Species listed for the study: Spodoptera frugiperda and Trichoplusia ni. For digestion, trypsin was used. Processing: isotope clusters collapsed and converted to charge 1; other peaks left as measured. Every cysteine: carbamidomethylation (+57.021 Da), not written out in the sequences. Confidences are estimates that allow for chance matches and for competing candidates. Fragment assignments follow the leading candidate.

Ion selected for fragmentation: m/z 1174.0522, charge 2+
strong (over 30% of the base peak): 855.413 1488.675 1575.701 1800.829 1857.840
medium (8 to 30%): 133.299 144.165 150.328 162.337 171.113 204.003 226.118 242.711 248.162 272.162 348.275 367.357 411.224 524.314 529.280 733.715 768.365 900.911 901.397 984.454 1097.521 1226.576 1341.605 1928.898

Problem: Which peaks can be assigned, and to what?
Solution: 248.162 y2 +TK; 411.224 y3 +Y; 524.314 y4 +L; 768.365 y6 +ED; 855.413 y7 +S; 984.454 y8 +E; 1097.521 y9 +L; 1226.576 y10 +E; 1341.605 y11 +D; 1488.675 y12 +F; 1575.701 y13 +S; 1800.829 y15 +PQ; 900.911 y15++; 1857.840 y16 +G; 1928.898 y17 +A; 171.113 b2 +GL; 272.162 b3 +T; 529.280 b6-H2O; 226.118 int. PQ

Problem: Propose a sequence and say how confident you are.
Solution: GLTFAGPQSFDELESEDLYTK
Certainty: near certain, 99%

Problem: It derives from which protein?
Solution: 26S proteasome regulatory subunit 6B (LOC113496212, A0A7E5VS51, Trichoplusia ni), residues 20 to 40.

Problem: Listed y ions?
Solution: y2, y3, y4, y6, y7, y8, y9, y10, y11, y12, y13, y15, y16 and y17.